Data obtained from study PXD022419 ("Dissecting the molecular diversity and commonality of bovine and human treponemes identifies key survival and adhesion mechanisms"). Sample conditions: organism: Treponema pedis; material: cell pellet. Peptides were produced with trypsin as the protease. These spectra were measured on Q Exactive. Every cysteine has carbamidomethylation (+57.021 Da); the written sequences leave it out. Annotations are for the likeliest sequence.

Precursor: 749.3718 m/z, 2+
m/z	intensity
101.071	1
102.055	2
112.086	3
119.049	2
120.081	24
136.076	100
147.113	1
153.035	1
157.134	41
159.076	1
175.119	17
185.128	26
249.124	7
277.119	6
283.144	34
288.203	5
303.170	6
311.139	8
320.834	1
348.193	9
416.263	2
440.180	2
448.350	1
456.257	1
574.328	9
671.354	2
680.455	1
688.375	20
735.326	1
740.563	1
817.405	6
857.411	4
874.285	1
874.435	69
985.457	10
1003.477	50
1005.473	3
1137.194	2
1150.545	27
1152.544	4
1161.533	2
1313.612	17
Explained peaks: 101.071 Imm-Q, 102.055 Imm-E, 112.086 Imm-R-NH3, 120.081 Imm-F, 136.076 Imm-Y, 157.134 a(2), 159.076 int. GT, 175.119 y(1), 185.128 b(2), 249.124 int. FE-CO, 277.119 int. FE, 283.144 int. YF-CO, 288.203 y(2), 311.139 int. YF, 348.193 b(3), 416.263 y(3), 440.180 int. YFE, 574.328 y(5), 671.354 y(6)-NH3, 688.375 y(6), 817.405 y(7), 857.411 y(8)-NH3, 874.435 y(8), 985.457 y(9)-H2O, 1003.477 y(9), 1150.545 y(10), 1313.612 y(11)
Best hit: AIYFEGENGTQIR (prob. 99%)
Formula: C66H100N18O22
Calculated monoisotopic mass: 1496.7260 Da
Cleavages seen: 10 of 12
Source protein: Elongation factor G (fusA-2, S6A423)
Measured neutral mass: 1496.729 Da
Order not shown by the fragments: A1-I2, G9-T10